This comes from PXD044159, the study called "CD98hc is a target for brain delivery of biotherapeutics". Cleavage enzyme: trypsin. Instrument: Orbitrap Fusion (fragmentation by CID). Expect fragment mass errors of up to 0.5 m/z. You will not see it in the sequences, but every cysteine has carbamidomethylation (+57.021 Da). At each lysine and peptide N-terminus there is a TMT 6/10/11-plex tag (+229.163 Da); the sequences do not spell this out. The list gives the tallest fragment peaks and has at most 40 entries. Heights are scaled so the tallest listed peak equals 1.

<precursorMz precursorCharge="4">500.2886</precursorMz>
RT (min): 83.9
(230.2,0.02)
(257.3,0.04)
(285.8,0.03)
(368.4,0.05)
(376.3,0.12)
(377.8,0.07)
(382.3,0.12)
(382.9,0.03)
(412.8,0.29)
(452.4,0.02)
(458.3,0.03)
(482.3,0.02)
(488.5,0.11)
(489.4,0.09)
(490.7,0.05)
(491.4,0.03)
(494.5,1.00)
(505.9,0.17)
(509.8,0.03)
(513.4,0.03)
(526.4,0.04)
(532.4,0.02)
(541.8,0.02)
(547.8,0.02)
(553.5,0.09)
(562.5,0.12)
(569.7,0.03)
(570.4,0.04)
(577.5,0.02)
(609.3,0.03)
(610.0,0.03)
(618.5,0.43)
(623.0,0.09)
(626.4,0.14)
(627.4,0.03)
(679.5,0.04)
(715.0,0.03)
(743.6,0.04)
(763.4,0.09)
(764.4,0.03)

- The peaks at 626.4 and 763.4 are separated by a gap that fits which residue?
  They sit 137.0 apart, and that matches histidine (H) (residue mass 137.1).

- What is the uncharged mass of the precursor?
  From (m/z − 1.00728) × 4 we get 1997.125 Da.

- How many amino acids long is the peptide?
  14 amino acid residues.

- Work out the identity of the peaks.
  376.3	y1
382.3	b4++
412.8	y10+++
509.8	b7++
526.4	y8++
570.4	y3
618.5	y10++
623.0	b9++
626.4	b3
627.4	b3 M+1
679.5	b10++
715.0	b11++
763.4	b4
764.4	b4 M+1

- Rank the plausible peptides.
  WPIHPSAPELAGHK - very high, 99%

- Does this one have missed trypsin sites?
  No.

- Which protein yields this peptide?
  Inactive rhomboid protein 1 (RHBDF1, Q96CC6), residues 528 to 541.

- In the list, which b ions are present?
  b3, b4, b7, b9, b10 and b11.

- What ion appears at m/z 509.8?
  The signal at m/z 509.8 is annotated b7++: the first 7 residues (WPIHPSA), charge 2+.